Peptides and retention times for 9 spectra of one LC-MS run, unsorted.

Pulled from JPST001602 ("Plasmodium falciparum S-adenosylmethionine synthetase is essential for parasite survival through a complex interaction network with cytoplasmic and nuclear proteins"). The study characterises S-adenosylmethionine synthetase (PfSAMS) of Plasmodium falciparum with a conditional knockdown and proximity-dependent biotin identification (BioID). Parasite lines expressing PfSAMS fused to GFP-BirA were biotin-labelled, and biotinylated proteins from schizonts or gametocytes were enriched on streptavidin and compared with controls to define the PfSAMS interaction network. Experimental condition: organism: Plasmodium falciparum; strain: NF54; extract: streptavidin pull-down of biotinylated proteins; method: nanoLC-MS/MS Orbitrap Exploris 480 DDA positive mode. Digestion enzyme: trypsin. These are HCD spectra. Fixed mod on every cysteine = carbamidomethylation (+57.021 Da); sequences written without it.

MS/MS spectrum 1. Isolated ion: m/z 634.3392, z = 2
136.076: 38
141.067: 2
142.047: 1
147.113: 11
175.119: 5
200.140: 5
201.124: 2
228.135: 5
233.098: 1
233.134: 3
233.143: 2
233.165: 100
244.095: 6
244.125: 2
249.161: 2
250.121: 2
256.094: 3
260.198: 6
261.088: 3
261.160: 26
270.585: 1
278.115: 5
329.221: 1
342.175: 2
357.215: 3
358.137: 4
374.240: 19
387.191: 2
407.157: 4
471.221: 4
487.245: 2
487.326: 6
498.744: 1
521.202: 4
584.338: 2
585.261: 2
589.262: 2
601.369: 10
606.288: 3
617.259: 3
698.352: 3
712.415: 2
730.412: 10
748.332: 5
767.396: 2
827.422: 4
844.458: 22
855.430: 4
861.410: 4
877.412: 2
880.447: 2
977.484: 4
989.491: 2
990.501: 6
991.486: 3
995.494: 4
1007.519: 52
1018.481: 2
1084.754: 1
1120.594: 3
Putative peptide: FIYNENINIK, secure
Marked peaks: y1 +K (147.113), y2 +I (260.198), y3 +N (374.240), y4 +I (487.326), y5 +N (601.369), y6 +E (730.412), y7 +N (844.458), y8 +Y (1007.519), y9 +I (1120.594), b2 +FI (261.160), y3-NH3 (357.215), y5-NH3 (584.338), y7-NH3 (827.422), y8-NH3 (990.501), b7-NH3 (877.412), a2 (233.165), int NI-CO (200.140), int NI (228.135), int NE (244.095), int YN-CO (250.121), int YN (278.115), int NEN (358.137), int YNE (407.157), int NENI (471.221), int YNEN (521.202), immonium Y (136.076)
RT: 28.2 min

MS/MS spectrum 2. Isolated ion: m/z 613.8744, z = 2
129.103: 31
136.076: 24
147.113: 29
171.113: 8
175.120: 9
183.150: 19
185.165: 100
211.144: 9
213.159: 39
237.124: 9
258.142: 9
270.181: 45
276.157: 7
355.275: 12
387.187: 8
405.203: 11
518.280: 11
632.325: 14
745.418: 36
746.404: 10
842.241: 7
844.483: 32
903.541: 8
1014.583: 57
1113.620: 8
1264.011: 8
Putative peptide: IVGLVLNIEEK, secure
Marked peaks: y1 +K (147.113), y2 +E (276.157), y3 +E (405.203), y4 +I (518.280), y5 +N (632.325), y6 +L (745.418), y7 +V (844.483), y9 +GL (1014.583), b2 +IV (213.159), b3 +G (270.181), y1-H2O (129.103), y2-H2O (258.142), y3-H2O (387.187), a2 (185.165), int GL (171.113)
RT: 35.0 min

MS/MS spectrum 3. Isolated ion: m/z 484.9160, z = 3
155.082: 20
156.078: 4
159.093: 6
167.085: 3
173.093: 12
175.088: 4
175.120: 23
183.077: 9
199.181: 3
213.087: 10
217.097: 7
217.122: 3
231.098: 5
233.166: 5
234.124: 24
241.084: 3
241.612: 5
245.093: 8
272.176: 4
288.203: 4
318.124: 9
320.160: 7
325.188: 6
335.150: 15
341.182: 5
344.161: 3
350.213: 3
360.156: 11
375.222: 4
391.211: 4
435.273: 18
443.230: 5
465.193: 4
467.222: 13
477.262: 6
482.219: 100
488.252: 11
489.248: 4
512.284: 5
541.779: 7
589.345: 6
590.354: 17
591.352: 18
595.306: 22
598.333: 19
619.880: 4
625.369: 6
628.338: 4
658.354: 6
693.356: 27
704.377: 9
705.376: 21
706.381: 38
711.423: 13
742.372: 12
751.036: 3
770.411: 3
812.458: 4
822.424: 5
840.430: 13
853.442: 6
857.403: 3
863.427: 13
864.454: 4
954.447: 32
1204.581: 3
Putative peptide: EAGLKPDFIFCR, secure
Marked peaks: y1 +R (175.120), y2 +C (335.150), y3 +F (482.219), y3 2+ (241.612), y4 +I (595.306), y5 +F (742.372), y6 +D (857.403), y7 +P (954.447), y8 2+ +K (541.779), y2-NH3 (318.124), y3-NH3 (465.193), b2-H2O (183.077), b7-H2O (693.356), b8-H2O (840.430), b9-H2O 2+ (477.262), a2 (173.093), int PD (213.087), int KPD (341.182), int PDF (360.156), int KPDF (488.252)
RT: 31.6 min

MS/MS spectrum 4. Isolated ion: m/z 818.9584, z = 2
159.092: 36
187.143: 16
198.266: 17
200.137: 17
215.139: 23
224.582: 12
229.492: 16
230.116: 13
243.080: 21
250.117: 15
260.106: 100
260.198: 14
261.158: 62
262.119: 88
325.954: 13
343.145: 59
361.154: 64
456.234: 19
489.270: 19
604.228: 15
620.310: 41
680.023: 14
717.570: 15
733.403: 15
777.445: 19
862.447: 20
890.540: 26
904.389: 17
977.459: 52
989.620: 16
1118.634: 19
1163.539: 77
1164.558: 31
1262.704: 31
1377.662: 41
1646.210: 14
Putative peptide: FNIGSEVIQIEFLK, probable
Marked peaks: y2 +LK (260.198), y6 (777.445), y7 +I (890.540), y8 +V (989.620), y9 +E (1118.634), y11 +GS (1262.704), b2 +FN (262.119)
Apparently also in the isolation window: MQTLWDEIMDINK, charge 2, m/z 818.89; its peaks: b2 (260.106), y2 (261.158), b3 (361.154), y4 (489.270), y5 (620.310), b7 (904.389), y8 (977.459), y9 (1163.539)
RT: 43.0 min

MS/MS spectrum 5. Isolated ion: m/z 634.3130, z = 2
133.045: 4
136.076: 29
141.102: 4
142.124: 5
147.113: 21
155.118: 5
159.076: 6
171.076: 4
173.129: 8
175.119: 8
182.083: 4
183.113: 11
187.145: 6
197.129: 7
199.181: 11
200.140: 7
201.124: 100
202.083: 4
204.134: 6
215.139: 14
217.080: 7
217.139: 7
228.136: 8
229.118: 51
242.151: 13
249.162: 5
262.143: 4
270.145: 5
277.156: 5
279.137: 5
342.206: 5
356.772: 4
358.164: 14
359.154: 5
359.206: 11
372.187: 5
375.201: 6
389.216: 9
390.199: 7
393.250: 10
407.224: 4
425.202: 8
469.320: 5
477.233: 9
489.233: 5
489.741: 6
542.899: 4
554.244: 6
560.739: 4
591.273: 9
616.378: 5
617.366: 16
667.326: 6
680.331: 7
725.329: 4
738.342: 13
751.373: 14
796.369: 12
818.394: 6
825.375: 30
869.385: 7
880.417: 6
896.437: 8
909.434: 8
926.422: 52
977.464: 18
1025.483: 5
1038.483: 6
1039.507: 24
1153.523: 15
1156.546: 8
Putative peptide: DIITSFNSNEK, secure
Marked peaks: y1 +K (147.113), y3 +NE (390.199), y4 +S (477.233), y5 +N (591.273), y6 +F (738.342), y7 +S (825.375), y8 +T (926.422), y9 +I (1039.507), b2 +DI (229.118), b3 +I (342.206), y3-H2O (372.187), a2 (201.124), int IT-CO (187.145), int IT-H2O (197.129), int NS (202.083), int IT (215.139)
Apparently also in the isolation window: IDEIEIEYDK, charge 2, m/z 633.81; its peaks: b3 (358.164), y3 (425.202), y4 (554.244), y5 (667.326), y6 (796.369), y9 (1153.523)
RT: 26.2 min

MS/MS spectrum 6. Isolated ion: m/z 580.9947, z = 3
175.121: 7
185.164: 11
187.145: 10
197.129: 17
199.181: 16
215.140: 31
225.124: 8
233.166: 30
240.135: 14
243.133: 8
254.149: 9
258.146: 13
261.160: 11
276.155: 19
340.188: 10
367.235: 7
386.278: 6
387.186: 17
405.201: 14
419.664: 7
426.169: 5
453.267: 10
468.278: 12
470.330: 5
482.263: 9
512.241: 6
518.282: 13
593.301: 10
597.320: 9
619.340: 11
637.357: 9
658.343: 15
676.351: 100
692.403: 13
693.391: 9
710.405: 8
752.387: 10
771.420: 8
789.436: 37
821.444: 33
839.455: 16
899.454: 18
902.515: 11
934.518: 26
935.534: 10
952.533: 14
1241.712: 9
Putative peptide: EIEKPLELLGTIEEK, secure
Marked peaks: y2 +EK (276.155), y3 +E (405.201), y4 +I (518.282), y5 +T (619.340), y6 +G (676.351), y7 +L (789.436), y8 +L (902.515), y11 +PLE (1241.712), b2 +EI (243.133), b5 +EKP (597.320), b6 +L (710.405), b7 +E (839.455), b8 +L (952.533), y2-H2O (258.146), y3-H2O (387.186), y6-H2O (658.343), y7-H2O (771.420), b2-H2O (225.124), b4-H2O (482.263), b6-H2O (692.403), b6-NH3 (693.391), b7-H2O (821.444), b8-H2O (934.518), a2 (215.140), int PLE (340.188), int IEKP (468.278)
RT: 35.5 min

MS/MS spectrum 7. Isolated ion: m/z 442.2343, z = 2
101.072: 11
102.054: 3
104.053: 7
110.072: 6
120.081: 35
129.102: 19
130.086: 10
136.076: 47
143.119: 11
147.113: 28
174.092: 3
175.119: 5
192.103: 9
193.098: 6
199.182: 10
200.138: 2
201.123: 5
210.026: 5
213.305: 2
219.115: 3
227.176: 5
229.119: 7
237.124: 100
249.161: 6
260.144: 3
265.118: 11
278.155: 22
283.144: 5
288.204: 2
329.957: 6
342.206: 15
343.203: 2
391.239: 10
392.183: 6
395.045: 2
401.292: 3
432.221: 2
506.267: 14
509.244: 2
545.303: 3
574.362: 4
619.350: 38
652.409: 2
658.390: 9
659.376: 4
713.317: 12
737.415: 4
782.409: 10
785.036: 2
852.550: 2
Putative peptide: TYLDIMK, secure
Marked peaks: y1 +K (147.113), y2 +M (278.155), y3 +I (391.239), y4 +D (506.267), y5 +L (619.350), y6 +Y (782.409), b2 +TY (265.118), y1-H2O (129.102), y1-NH3 (130.086), y2-H2O (260.144), a2 (237.124), int LD-CO (201.123), int LD (229.119), int YLD (392.183), immonium M (104.053), immonium Y (136.076)
RT: 28.4 min

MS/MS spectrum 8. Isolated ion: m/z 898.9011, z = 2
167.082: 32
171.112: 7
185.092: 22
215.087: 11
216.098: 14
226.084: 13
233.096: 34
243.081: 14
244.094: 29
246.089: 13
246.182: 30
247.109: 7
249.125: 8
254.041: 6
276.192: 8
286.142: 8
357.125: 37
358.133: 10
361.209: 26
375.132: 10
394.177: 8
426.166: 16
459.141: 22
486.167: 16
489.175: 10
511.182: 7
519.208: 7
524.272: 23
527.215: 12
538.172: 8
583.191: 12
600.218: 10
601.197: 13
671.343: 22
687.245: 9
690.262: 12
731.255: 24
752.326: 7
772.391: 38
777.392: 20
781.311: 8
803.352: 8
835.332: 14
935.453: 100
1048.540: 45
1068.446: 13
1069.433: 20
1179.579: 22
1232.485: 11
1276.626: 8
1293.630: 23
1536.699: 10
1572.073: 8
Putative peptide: EMNENMIYTFYDVK, secure
Marked peaks: y2 +VK (246.182), y3 +D (361.209), y4 +Y (524.272), y5 +F (671.343), y6 +T (772.391), y7 +Y (935.453), y8 +I (1048.540), y9 +M (1179.579), y10 +N (1293.630), y12 +NE (1536.699), b3 +EMN (375.132), b2-H2O (243.081), b3-H2O (357.125), b4-H2O (486.167), b5-NH3 (601.197), b6-H2O (731.255), a2 (233.096), int NE-CO (216.098), int NE-H2O (226.084), int NE (244.094), int MN (246.089), int TF (249.125), int FYD (426.166), int MNEN (489.175), int TFYD (527.215)
RT: 35.5 min

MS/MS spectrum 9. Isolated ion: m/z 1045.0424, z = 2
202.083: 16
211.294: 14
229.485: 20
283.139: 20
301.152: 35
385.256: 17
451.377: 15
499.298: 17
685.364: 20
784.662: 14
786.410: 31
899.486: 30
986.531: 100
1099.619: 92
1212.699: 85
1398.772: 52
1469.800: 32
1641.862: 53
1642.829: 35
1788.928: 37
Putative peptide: NSVFGDAWLLSLTGENPLR, secure
Marked peaks: y3 +PLR (385.256), y4 +N (499.298), y6 +GE (685.364), y7 +T (786.410), y8 +L (899.486), y9 +S (986.531), y10 +L (1099.619), y11 +L (1212.699), y12 +W (1398.772), y13 +A (1469.800), y15 +GD (1641.862), y16 +F (1788.928), b2 +NS (202.083), b3 +V (301.152), b3-H2O (283.139)
RT: 46.7 min